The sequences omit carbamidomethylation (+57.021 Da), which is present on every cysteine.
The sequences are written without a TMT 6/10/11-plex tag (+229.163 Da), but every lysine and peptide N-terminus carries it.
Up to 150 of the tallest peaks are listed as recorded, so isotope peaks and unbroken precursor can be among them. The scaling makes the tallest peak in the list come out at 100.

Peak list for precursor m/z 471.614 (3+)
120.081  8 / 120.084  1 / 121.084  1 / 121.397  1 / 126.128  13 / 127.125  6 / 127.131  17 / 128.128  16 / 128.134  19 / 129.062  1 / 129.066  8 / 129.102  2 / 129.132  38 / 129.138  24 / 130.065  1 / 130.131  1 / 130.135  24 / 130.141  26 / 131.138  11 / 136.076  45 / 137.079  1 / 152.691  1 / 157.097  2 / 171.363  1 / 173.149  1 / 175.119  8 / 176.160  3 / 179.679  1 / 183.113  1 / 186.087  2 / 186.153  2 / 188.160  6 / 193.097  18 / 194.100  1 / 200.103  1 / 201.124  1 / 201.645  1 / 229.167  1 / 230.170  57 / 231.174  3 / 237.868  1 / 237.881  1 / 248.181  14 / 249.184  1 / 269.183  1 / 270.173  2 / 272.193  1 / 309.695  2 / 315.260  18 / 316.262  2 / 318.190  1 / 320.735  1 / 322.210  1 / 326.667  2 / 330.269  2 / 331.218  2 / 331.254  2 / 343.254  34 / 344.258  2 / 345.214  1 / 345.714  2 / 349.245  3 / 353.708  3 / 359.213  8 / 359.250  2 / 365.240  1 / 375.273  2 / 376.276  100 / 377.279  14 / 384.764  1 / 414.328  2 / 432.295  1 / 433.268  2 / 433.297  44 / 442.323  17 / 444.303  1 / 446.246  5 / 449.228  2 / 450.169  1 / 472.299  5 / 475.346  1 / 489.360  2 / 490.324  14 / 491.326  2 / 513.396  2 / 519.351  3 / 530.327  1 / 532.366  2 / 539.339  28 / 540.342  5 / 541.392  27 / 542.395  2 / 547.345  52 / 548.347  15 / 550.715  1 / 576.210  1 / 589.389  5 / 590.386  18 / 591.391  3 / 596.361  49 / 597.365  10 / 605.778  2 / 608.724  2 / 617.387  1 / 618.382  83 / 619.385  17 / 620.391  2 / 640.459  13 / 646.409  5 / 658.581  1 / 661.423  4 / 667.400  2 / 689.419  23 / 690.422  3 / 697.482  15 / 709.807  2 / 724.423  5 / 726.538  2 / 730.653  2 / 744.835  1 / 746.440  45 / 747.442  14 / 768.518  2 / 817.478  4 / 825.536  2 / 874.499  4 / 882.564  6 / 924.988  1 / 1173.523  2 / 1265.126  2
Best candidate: IFGAAGAGYK
Conf.: 0.99
Other possibilities: none close
Mods: only the fixed ones
Bonds covered: 9 of 9
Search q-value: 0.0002
Protein match: Inositol polyphosphate 1-phosphatase (INPP1, P49441)
Location: 284-293
Protein's organism: Homo sapiens
Order not fixed by the main ion series: none
Peak labels: {"120.081": "imm F", "121.084": "imm F iso1", "126.128": "tag reporter", "127.125": "tag reporter", "127.131": "tag reporter", "128.128": "tag reporter", "128.134": "tag reporter", "129.066": "int GA", "129.132": "tag reporter", "129.138": "tag reporter", "130.131": "tag reporter", "130.135": "tag reporter", "130.141": "tag reporter", "131.138": "tag reporter", "136.076": "imm Y", "137.079": "imm Y iso1", "186.087": "int GAG", "200.103": "int GAA", "230.170": "whole tag", "231.174": "whole tag iso1", "270.173": "y2++", "315.260": "a1", "316.262": "a1 iso1", "343.254": "b1", "344.258": "b1 iso1", "359.250": "y1-NH3", "376.276": "y1", "377.279": "y1 iso1", "490.324": "b2", "491.326": "b2 iso1", "519.351": "a3", "539.339": "y2", "540.342": "y2 iso1", "547.345": "b3", "548.347": "b3 iso1", "590.386": "a4", "591.391": "a4 iso1", "596.361": "y3", "597.365": "y3 iso1", "618.382": "b4", "619.385": "b4 iso1", "620.391": "b4 iso2", "661.423": "a5", "667.400": "y4", "689.419": "b5", "690.422": "b5 iso1", "724.423": "y5", "746.440": "b6", "747.442": "b6 iso1", "817.478": "b7", "874.499": "b8"}
Likely interfering peptide: LVVVGAGGVGK (3+), giving y2 433.297, b2 442.323, y3 532.366, b3 541.392, y4 589.389, b4 640.459, y5 646.409, b5 697.482, b6 768.518, b7 825.536, b8 882.564

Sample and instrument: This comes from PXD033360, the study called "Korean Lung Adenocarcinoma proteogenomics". The sample derives from Homo sapiens. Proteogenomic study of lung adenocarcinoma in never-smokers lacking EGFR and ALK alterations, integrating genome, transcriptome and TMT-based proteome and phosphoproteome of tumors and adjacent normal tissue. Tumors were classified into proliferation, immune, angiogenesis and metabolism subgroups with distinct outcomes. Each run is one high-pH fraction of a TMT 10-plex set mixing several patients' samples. Experimental condition: material: lung tissue; clinical group: never-smoker lung adenocarcinoma without EGFR or ALK alteration; extract: tryptic peptides, high-pH reversed-phase fraction, global proteome; fraction: 3. Proteolytic enzyme: trypsin. Acquired on Q Exactive with HCD.